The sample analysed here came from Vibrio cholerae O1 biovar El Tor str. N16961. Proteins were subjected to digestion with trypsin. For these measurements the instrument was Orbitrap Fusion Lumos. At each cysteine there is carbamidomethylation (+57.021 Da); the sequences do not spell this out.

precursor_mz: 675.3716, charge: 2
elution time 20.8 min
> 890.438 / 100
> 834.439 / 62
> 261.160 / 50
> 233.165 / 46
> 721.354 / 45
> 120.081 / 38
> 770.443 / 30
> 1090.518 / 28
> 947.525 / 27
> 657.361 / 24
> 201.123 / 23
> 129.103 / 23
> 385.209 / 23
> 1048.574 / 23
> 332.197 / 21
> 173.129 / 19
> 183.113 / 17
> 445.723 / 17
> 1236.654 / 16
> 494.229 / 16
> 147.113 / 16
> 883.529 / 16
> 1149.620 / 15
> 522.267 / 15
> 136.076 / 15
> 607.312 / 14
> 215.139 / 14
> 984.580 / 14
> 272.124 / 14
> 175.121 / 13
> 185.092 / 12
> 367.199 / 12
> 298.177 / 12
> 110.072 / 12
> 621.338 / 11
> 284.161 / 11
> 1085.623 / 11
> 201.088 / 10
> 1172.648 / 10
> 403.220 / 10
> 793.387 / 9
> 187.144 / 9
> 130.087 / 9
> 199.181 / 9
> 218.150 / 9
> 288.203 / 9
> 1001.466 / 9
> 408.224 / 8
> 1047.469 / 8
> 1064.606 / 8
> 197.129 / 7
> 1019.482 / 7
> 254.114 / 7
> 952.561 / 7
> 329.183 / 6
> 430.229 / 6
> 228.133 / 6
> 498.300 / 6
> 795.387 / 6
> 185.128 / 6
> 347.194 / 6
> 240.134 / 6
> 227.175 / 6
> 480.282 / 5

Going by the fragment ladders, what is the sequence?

Since the precursor at m/z 675.3716 has charge 2+, its neutral mass is 1348.729 Da.

y ladder, read from the C-terminal end, beginning with water plus a proton (19.018):
y1 147.113: +128.095 = K
y2 218.150: +71.037 = A
y3 347.194: +129.044 = E
y4 494.229: +147.035 = M(+15.99)
y5 607.312: +113.083 = L/I
y6 721.354: +114.042 = N
y7 834.439: +113.085 = L/I
y8 947.525: +113.086 = L/I
y9 1048.574: +101.049 = T
y10 1149.620: +101.046 = T
y11 1236.654: +87.034 = S
From the end of the y ladder to the whole peptide (MH+): 113.08 = L/I

b ladder, starting at 1.007 for a proton, read from the N-terminus:
b2 201.123: +200.116 = a mass that would fit L/I + S, or T + V
b4 403.220: +202.097 = a mass that would fit A + M, or T + T

The sequence assigned to this spectrum is ISTTLINLM[Oxidation]EAK, and its computed mass is 1348.727 Da. These steps cannot tell L from I.

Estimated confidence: 0.99
Annotation: y1 (147.11); y2 (218.15); y3 (347.19); y4 (494.23); y5 (607.31); y6 (721.35); y7 (834.44); y8 (947.53); y9 (1048.57); y10 (1149.62); y11 (1236.65); b2 (201.12); b4 (403.22); y1-18 (129.10); y1-17 (130.09); y3-18 (329.18); y4-64 (430.23); y6-64 (657.36); y7-64 (770.44); y8-64 (883.53); y9-64 (984.58); y10-64 (1085.62); y11-64 (1172.65); b2-18 (183.11); b3-18 (284.16); b4-18 (385.21); a2 (173.13)